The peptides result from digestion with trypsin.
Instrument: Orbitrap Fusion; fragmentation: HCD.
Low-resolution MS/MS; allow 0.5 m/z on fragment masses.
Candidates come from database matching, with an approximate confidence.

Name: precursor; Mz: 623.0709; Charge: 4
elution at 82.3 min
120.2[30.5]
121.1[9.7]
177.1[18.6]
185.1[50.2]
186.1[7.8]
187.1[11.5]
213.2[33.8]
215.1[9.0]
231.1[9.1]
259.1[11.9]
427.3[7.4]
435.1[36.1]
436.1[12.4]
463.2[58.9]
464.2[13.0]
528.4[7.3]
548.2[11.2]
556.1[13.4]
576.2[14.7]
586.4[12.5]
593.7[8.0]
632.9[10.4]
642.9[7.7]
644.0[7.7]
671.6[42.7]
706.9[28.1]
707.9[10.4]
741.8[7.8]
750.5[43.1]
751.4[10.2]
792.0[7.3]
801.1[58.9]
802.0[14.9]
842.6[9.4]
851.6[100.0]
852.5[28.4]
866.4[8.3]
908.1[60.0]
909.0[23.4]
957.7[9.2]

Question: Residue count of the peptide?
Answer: Its length is 22 residues.

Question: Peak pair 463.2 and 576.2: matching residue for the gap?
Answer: For a gap of 113.0, the match is leucine or isoleucine (L/I), with residue mass 113.1.

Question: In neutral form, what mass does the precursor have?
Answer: The neutral mass is 2488.254 Da, from (m/z − 1.00728) × 4.

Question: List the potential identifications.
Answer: [Gln->pyro-Glu]-QFGFIVLTTSAGIMDHEEARRK
ID confidence: 99%

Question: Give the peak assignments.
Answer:
586.4	y9^2+
642.9	y10^2+
671.6	y11^2+
706.9	y12^2+
750.5	y13^2+
801.1	y14^2+
908.1	y16^2+
957.7	y17^2+
259.1	b2
463.2	b4
576.2	b5
792.0	y14-H2O^2+
528.4	y14-H2O^3+
231.1	a2
548.2	a5
842.6	b16-H2O^2+ or y15-H2O^2+
851.6	y15^2+ or b16^2+
120.2	imm F
464.2	b4 isotope

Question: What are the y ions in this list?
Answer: y9, y10, y11, y12, y13, y14, y16 and y17.

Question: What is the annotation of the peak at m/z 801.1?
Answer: m/z 801.1 is identified as y14^2+, representing the last 14 residues (TSAGIMDHEEARRK), charge 2+.